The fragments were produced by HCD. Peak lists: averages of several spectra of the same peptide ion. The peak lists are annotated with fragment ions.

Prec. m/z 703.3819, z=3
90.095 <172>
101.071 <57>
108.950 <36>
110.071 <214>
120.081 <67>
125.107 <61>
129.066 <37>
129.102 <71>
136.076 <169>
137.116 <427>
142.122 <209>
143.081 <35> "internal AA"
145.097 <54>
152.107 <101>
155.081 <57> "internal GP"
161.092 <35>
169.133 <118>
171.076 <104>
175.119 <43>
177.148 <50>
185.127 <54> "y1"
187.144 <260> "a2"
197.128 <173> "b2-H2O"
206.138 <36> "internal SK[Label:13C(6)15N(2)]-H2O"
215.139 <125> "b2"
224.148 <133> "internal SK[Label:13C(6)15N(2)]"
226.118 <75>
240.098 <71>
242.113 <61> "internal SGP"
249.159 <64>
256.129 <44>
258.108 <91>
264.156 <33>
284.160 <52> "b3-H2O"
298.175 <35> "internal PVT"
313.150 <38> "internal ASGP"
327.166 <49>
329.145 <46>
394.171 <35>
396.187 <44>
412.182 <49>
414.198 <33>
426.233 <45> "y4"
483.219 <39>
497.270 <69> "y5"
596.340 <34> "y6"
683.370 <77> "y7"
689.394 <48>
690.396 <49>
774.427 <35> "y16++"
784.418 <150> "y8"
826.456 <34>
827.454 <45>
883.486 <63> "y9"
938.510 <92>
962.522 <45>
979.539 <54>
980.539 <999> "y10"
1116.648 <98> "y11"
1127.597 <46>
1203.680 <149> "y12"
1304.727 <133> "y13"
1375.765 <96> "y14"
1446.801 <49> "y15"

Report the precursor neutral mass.
Evaluating 3 × (m/z − 1.00728) gives 2107.124 Da.

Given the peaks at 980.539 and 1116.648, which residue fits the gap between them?
Delta = 136.109; match: lysine (K) with a heavy SILAC label (residue mass 136.109).

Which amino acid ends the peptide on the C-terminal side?
Residue: arginine (R).

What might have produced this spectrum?
LTSSTATAATSK[Label:13C(6)15N(2)]PVTSVASGPR[Label:13C(6)15N(4)]
Estimated probability: 0.99
Lower-ranked matches: -

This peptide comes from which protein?
Protein TonB (tonB, P02929), residues 133 to 154.

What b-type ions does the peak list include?
b2.